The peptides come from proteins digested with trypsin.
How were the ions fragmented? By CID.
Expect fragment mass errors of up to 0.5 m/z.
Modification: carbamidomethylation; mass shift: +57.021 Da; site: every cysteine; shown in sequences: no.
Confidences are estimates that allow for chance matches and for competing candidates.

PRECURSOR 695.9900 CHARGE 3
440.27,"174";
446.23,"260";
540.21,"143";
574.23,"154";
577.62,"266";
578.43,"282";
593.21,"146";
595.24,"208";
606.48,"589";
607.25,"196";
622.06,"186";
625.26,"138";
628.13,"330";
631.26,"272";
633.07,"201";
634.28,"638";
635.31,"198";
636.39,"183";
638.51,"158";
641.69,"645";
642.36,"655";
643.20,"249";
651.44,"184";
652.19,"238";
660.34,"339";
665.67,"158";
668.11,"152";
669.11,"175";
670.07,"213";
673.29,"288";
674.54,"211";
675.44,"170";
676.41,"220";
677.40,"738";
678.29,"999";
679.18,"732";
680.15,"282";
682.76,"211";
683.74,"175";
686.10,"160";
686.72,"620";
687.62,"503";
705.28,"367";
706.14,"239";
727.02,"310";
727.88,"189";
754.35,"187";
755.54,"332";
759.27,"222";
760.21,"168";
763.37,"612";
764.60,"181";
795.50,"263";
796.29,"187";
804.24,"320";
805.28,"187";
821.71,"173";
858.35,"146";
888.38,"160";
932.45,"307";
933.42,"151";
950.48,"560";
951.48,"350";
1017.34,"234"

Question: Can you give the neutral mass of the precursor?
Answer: M = (m/z − 1.00728) × 3 = 2084.948 Da.

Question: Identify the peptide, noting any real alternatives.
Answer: RGTNECGIEHGAVAGMPSSR
Certainty: 99%

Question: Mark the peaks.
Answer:
| m/z | ion |
|---|---|
| 446.23 | y4 |
| 540.21 | b5-18 |
| 606.48 | b11^2 |
| 634.28 | y6 |
| 635.31 | y6 iso1 |
| 641.69 | b12^2 |
| 705.28 | y7 |
| 727.02 | b14^2 |
| 755.54 | b15^2 |
| 804.24 | y8 |
| 805.28 | y8 iso1 |
| 858.35 | y9-17 |
| 888.38 | b8 |
| 932.45 | y10 |
| 933.42 | y10 iso1 |
| 1017.34 | b9 |

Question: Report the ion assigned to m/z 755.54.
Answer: m/z 755.54 = b15^2; the first 15 residues (RGTNECGIEHGAVAG), charge 2+.

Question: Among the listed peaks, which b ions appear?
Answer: b8, b9, b11, b12, b14 and b15.

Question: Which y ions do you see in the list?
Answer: y4, y6, y7, y8 and y10.